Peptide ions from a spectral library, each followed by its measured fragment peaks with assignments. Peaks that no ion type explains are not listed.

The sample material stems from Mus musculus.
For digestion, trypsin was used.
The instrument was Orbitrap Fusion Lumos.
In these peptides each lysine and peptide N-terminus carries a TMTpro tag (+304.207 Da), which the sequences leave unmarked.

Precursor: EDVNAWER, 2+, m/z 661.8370
	158.092	8 y1-NH3
	159.091	30 imm W
	175.119	75 y1
	287.135	11 y2-NH3
	304.162	8 y2
	305.214	9 intact tag
	434.257	12 b1
	473.214	13 y3-NH3
	490.241	7 y3
	549.284	40 b2
	561.278	11 y4
	648.352	17 b3
	658.294	11 y5-NH3
	675.320	8 y5
	762.395	36 b4
	774.388	100 y6
	805.435	8 a5
	833.431	46 b5
	872.391	5 y7-NH3
	889.415	24 y7
	991.514	5 a6
	1019.502	11 b6
Reliability: firm

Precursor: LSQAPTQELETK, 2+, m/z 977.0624
	305.213	34 intact tag
	390.303	31 a1
	418.298	59 b1
	451.320	100 y1
	505.331	31 b2
	552.369	43 y2
	633.388	62 b3
	676.429	32 a4
	681.410	31 y3
	704.427	59 b4
	1249.701	57 y8
Reliability: firm

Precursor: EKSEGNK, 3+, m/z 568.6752
	305.214	100 intact tag
	406.261	17 a1
	434.256	52 b1
	451.319	96 y1
	622.384	67 y3
	751.427	25 y4
	838.455	31 y5
	1082.631	25 b4
	1270.757	21 y6
Reliability: firm